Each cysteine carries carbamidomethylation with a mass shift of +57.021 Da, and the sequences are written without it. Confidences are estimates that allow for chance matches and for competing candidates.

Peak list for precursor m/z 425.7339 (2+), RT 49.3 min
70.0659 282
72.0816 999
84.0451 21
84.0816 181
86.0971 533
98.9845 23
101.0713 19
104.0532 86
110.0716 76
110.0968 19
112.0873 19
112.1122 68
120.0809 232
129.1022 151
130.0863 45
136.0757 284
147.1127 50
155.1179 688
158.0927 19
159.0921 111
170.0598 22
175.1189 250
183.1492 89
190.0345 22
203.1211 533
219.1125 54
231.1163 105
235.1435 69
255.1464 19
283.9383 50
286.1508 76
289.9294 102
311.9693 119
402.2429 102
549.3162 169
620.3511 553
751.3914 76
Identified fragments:
m/z 175.12: y1
m/z 402.24: y3
m/z 549.32: y4
m/z 620.35: y5
m/z 751.39: y6
m/z 231.12: b2
m/z 158.09: y1-NH3
m/z 286.15: y2-NH3
m/z 203.12: a2
m/z 219.11: int AF
m/z 72.08: imm V
m/z 84.05: imm Q-NH3
m/z 101.07: imm Q
m/z 104.05: imm M
m/z 112.09: imm R-NH3
m/z 120.08: imm F
Best hit: VMAFVQR, probability 0.99
Modifications: none
Monoisotopic mass: 849.4531 Da
Precursor error: +0.2 ppm
Intensity explained: 52%
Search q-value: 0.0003
Observed mass: 849.453 Da

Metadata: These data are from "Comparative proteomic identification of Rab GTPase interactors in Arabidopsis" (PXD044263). Taxon: Arabidopsis thaliana. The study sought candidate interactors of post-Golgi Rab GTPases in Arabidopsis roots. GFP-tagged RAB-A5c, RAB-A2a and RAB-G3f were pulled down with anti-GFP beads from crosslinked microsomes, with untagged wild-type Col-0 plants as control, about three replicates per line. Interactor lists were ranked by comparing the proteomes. Sample conditions: strain: Col-0; material: roots; treatment: naphthyl acetic acid; dose: 5 µM; time: 3 days after treatment (17 days growth); medium: 0.3x Murashige and Skoog, 1% sucrose, liquid; extract: anti-GFP co-immunoprecipitation of crosslinked microsomes. Cleavage enzyme: trypsin. The instrument in this experiment was Q Exactive.